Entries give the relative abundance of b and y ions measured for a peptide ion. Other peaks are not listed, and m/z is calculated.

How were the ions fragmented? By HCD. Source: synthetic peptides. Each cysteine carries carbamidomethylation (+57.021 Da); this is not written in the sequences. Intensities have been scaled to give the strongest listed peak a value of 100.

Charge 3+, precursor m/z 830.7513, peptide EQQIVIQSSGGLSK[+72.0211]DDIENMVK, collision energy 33
	m/z 147.113 I 28 [y1]
	m/z 246.181 I 20 [y2]
	m/z 258.108 I 23 [b2]
	m/z 367.199 I 13 [y6++]
	m/z 377.222 I 12 [y3]
	m/z 386.167 I 41 [b3]
	m/z 491.265 I 33 [y4]
	m/z 499.251 I 38 [b4]
	m/z 582.284 I 10 [y9++]
	m/z 598.320 I 59 [b5]
	m/z 620.307 I 32 [y5]
	m/z 625.800 I 5 [y10++]
	m/z 711.404 I 17 [b6]
	m/z 733.391 I 27 [y6]
	m/z 821.918 I 7 [b15++]
	m/z 839.462 I 5 [b7]
	m/z 848.418 I 35 [y7]
	m/z 926.494 I 7 [b8]
	m/z 963.445 I 86 [y8]
	m/z 1127.569 I 10 [b11]
	m/z 1163.561 I 45 [y9]
	m/z 1250.593 I 100 [y10]
	m/z 1363.677 I 8 [y11]
	m/z 1420.699 I 7 [y12]
	m/z 1477.720 I 18 [y13]
	m/z 1564.752 I 10 [y14]
	m/z 1651.784 I 11 [y15]

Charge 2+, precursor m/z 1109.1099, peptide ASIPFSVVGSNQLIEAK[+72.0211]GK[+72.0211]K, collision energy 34
	m/z 272.160 I 12 [b3]
	m/z 347.229 I 15 [y2]
	m/z 404.250 I 41 [y3]
	m/z 604.366 I 35 [y4]
	m/z 675.404 I 36 [y5]
	m/z 804.446 I 65 [y6]
	m/z 917.530 I 27 [y7]
	m/z 1030.614 I 32 [y8]
	m/z 1158.673 I 17 [y9]
	m/z 1272.716 I 27 [y10]
	m/z 1359.748 I 18 [y11]
	m/z 1416.769 I 100 [y12]
	m/z 1515.838 I 72 [y13]
	m/z 1614.906 I 12 [y14]
	m/z 1701.938 I 19 [y15]

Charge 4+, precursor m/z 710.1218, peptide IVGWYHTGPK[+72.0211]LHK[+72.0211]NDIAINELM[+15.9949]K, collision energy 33
	m/z 147.113 I 76 [y1]
	m/z 213.160 I 95 [b2]
	m/z 270.181 I 24 [b3]
	m/z 294.148 I 80 [y2]
	m/z 382.205 I 17 [y6++]
	m/z 407.232 I 36 [y3]
	m/z 536.275 I 24 [y4]
	m/z 588.800 I 23 [y10++]
	m/z 650.318 I 100 [y5]
	m/z 763.402 I 48 [y6]
	m/z 794.742 I 24 [y19+++]
	m/z 834.439 I 72 [y7]
	m/z 848.780 I 37 [b21+++]
	m/z 875.776 I 49 [y21+++]
	m/z 908.799 I 32 [y22+++]
	m/z 945.979 I 93 [b15++]
	m/z 962.514 I 35 [y15++]
	m/z 991.025 I 36 [y16++]
	m/z 1002.521 I 39 [b16++]
	m/z 1038.039 I 57 [b17++]
	m/z 1041.549 I 75 [y17++]
	m/z 1062.550 I 32 [y9]
	m/z 1110.078 I 46 [y18++]

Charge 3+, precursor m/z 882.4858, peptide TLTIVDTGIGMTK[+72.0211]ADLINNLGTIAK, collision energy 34
	m/z 147.113 I 15 [y1]
	m/z 215.139 I 69 [b2]
	m/z 218.150 I 34 [y2]
	m/z 316.187 I 40 [b3]
	m/z 331.234 I 19 [y3]
	m/z 429.271 I 17 [b4]
	m/z 432.282 I 22 [y4]
	m/z 489.303 I 50 [y5]
	m/z 528.339 I 11 [b5]
	m/z 602.387 I 25 [y6]
	m/z 643.366 I 5 [b6]
	m/z 716.430 I 23 [y7]
	m/z 744.414 I 5 [b7]
	m/z 801.435 I 12 [b8]
	m/z 830.473 I 100 [y8]
	m/z 914.519 I 10 [b9]
	m/z 943.557 I 68 [y9]
	m/z 971.541 I 7 [b10]
	m/z 1056.641 I 28 [y10]
	m/z 1102.581 I 5 [b11]
	m/z 1171.668 I 56 [y11]
	m/z 1203.629 I 7 [b12]
	m/z 1242.705 I 54 [y12]
	m/z 1442.821 I 15 [y13]
	m/z 1543.869 I 11 [y14]
	m/z 1731.931 I 7 [y16]

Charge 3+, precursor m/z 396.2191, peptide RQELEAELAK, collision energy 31
	m/z 147.113 I 100 [y1]
	m/z 166.121 I 1 [y3++]
	m/z 207.608 I 1 [b3++]
	m/z 218.150 I 19 [y2]
	m/z 264.150 I 4 [b4++]
	m/z 285.167 I 24 [b2]
	m/z 328.672 I 1 [b5++]
	m/z 331.234 I 11 [y3]
	m/z 364.190 I 3 [b6++]
	m/z 414.210 I 82 [b3]
	m/z 428.712 I 1 [b7++]
	m/z 460.277 I 14 [y4]
	m/z 485.254 I 1 [b8++]
	m/z 527.294 I 25 [b4]
	m/z 531.314 I 38 [y5]
	m/z 656.336 I 11 [b5]
	m/z 660.356 I 31 [y6]
	m/z 727.373 I 3 [b6]
	m/z 856.416 I 1 [b7]
	m/z 969.500 I 1 [b8]